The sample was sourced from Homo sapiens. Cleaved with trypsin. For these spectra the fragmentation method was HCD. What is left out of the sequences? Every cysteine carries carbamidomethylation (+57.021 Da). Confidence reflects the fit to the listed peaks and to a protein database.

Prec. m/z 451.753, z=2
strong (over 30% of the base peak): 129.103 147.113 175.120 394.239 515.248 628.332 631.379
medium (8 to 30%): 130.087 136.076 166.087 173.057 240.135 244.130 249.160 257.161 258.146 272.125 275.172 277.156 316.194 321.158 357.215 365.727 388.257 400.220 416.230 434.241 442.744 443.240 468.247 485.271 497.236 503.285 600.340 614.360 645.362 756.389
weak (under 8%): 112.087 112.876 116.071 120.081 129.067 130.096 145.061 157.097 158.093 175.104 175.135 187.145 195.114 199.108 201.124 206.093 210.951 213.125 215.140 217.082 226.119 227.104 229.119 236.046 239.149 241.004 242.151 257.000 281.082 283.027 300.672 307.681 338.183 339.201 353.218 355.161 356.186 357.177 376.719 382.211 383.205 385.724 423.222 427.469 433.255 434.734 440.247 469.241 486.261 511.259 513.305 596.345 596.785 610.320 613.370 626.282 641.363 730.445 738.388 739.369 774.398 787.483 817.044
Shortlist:
  N(+0.98)GVKDIQK [firm]
Modifications: deamidation on N1; Monoisotopic mass: 901.4869 Da; Share of listed intensity explained: 66%; From protein: cGMP-dependent protein kinase 1 (PRKG1, Q13976); Taxon: Homo sapiens; Stretches of unproven order: none
Fragment matches:
129.103  y1-H2O
130.087  y1-NH3
145.061  a2
147.113  y1
157.097  internal GV
173.057  b2
201.124  internal DI-CO
229.119  internal DI
242.151  internal IQ
244.130  a3
257.161  y2-H2O
258.146  y2-NH3
272.125  b3
275.172  y2
307.681  y5-NH3^2
316.194  y5^2
357.177  internal DIQ
357.215  y6-NH3^2
365.727  y6^2
382.211  b4-H2O
385.724  y7-NH3^2
388.257  y3
394.239  y7^2
400.220  b4
442.744  parent-H2O^2
443.240  parent-NH3^2
485.271  y4-H2O
486.261  y4-NH3
497.236  b5-H2O
503.285  y4
515.248  b5
600.340  a6
610.320  b6-H2O
613.370  y5-H2O
628.332  b6
631.379  y5
730.445  y6
738.388  b7-H2O
739.369  b7-NH3
756.389  b7